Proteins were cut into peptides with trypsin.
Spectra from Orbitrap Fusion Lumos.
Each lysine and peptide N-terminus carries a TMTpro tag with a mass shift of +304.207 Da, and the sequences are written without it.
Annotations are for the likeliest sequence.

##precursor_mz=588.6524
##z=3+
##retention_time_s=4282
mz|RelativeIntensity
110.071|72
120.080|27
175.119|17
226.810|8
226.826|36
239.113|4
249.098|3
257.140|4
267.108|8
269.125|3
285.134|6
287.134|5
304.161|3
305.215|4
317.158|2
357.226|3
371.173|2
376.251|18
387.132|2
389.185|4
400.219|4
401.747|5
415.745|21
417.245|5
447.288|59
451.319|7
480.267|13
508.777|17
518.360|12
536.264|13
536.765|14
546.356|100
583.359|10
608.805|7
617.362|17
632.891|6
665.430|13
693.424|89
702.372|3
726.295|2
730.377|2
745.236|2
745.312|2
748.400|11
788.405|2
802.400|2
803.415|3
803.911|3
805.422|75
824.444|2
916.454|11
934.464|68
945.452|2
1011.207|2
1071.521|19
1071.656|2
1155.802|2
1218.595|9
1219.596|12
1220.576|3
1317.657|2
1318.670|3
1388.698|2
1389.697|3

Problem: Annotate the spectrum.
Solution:
| m/z | ion |
|---|---|
| 110.071 | Imm-H |
| 120.080 | Imm-F |
| 175.119 | y(1) |
| 239.113 | int. HE-CO |
| 249.098 | int. HE-H2O |
| 257.140 | int. FH-CO |
| 267.108 | int. HE |
| 285.134 | int. FH |
| 287.134 | y(2)-NH3 |
| 304.161 | y(2) |
| 305.215 | intact tag |
| 376.251 | b(1) |
| 389.185 | int. GMSI |
| 400.219 | y(3)-NH3 |
| 415.745 | b(5)^2 |
| 417.245 | y(3) |
| 447.288 | b(2) |
| 480.267 | b(6)^2 |
| 508.777 | b(7)^2 |
| 518.360 | a(3) |
| 536.264 | y(9)^2 |
| 536.765 | y(9)^2 iso1 |
| 546.356 | b(3) |
| 608.805 | b(9)-H2O^2 |
| 617.362 | y(5) |
| 665.430 | a(4) |
| 693.424 | b(4) |
| 748.400 | y(6) |
| 805.422 | y(7) |
| 916.454 | y(8)-H2O |
| 934.464 | y(8) |
| 1071.521 | y(9) |
| 1218.595 | y(10) |
| 1219.596 | y(10) iso1 |
| 1317.657 | y(11) |
| 1318.670 | y(11) iso1 |
| 1388.698 | y(12) |
| 1389.697 | y(12) iso1 |

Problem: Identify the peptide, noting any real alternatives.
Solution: AAVFHEGMSIIER
Reliability: confident

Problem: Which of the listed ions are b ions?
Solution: b1, b2, b3, b4, b5, b6 and b7.

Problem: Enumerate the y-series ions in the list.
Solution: y1, y2, y3, y5, y6, y7, y8, y9, y10, y11 and y12.